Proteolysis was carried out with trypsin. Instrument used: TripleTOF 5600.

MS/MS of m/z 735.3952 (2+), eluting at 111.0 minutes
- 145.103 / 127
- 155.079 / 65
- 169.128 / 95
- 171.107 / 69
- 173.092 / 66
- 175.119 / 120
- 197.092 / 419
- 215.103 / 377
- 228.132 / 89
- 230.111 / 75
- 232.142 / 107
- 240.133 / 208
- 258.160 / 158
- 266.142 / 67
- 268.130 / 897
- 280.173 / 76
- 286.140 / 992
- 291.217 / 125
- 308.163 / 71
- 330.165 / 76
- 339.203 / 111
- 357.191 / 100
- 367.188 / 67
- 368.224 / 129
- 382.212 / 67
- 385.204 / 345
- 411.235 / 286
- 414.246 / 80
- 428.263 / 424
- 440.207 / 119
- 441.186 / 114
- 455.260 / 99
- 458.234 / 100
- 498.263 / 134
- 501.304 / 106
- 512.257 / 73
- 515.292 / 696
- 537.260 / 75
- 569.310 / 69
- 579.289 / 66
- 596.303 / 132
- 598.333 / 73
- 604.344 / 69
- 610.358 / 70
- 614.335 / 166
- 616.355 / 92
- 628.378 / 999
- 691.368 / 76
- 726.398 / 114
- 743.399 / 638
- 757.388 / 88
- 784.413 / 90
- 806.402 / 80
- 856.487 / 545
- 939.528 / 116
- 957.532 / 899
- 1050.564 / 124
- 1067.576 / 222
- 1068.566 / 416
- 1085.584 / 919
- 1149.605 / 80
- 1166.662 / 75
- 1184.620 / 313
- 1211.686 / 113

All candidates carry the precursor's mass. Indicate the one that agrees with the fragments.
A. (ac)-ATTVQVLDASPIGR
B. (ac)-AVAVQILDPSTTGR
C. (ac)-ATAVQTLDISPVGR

It's C: (ac)-ATAVQTLDISPVGR. Ion types: b and y; matched: 3 for A, 2 for B and 12 for C.

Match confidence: confident
Fragment ions: int. TA-H2O 155.079, int. TA 173.092, y1 175.119, b2-H2O 197.092, b2 215.103, int. VQ 228.132, y2 232.142, b3-H2O 268.130, b3 286.140, int. TLD 330.165, b4 385.204, y4-NH3 411.235, y4 428.263, y5-NH3 498.263, y5 515.292, b6-H2O 596.303, y6-H2O 610.358, y6 628.378, p-H2O(2+) 726.398, y7 743.399, y8 856.487, y9-H2O 939.528, y9 957.532, y10-H2O 1067.576, y10-NH3 1068.566, y10 1085.584, y11-H2O 1166.662